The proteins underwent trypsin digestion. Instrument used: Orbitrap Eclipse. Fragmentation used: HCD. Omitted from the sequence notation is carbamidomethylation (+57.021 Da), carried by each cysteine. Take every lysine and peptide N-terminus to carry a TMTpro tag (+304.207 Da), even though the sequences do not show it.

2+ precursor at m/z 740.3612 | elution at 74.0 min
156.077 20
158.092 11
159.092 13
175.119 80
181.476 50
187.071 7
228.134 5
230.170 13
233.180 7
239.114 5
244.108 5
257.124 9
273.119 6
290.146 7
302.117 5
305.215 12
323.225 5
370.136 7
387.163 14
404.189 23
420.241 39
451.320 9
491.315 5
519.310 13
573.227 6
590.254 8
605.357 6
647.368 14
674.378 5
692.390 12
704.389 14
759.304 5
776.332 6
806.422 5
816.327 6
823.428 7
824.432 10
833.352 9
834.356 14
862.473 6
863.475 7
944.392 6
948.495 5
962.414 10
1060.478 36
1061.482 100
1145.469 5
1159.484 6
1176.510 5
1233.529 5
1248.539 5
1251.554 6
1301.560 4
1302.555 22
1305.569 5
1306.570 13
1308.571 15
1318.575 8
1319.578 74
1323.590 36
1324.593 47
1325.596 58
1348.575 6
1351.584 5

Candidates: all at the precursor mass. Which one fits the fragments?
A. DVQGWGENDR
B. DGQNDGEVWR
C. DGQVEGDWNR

Selected: A, DVQGWGENDR.

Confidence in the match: 99%
Ion assignments: 175.119: y1, 290.146: y2, 404.189: y3, 590.254: y5, 776.332: y6, 833.352: y7, 1060.478: y9, 420.241: b1, 519.310: b2, 647.368: b3, 704.389: b4, 158.092: y1-NH3, 273.119: y2-NH3, 387.163: y3-NH3, 573.227: y5-NH3, 759.304: y6-NH3, 816.327: y7-NH3, 944.392: y8-NH3, 491.315: a2, 159.092: imm. W, 305.215: whole tag